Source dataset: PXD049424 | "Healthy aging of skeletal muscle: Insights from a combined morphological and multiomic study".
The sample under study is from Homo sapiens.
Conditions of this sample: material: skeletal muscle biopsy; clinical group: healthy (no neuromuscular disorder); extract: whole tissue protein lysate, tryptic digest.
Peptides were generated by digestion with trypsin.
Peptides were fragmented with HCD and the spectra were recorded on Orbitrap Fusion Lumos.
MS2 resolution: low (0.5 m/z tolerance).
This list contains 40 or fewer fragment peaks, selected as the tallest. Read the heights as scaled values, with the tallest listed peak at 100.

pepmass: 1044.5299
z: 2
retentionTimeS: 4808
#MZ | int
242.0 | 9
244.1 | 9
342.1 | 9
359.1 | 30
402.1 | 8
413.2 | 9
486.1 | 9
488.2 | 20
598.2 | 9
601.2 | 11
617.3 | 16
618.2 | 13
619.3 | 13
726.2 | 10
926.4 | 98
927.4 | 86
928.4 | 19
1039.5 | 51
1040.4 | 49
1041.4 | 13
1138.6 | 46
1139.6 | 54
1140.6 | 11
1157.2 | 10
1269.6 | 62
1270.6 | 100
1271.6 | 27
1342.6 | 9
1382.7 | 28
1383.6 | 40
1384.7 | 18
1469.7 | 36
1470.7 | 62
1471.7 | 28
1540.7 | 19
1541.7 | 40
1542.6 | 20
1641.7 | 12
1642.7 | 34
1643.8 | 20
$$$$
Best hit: GQCSATASLMVLPLVEEPSR
How sure: confident
Modifications: none
Elemental formula: C88H150N24O30S2
Calculated monoisotopic mass: 2087.0391 Da
Mass error: +2.9 ppm
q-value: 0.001
Species: Homo sapiens
Fragment assignments: y3 (359.1), y4 (488.2), y5 (617.3), y8 (926.4), y9 (1039.5), y10 (1138.6), y11 (1269.6), y12 (1382.7), y13 (1469.7), y14 (1540.7), y15 (1641.7), b7 (619.3), y2-H2O (244.1), y3-NH3 (342.1), b7-H2O (601.2)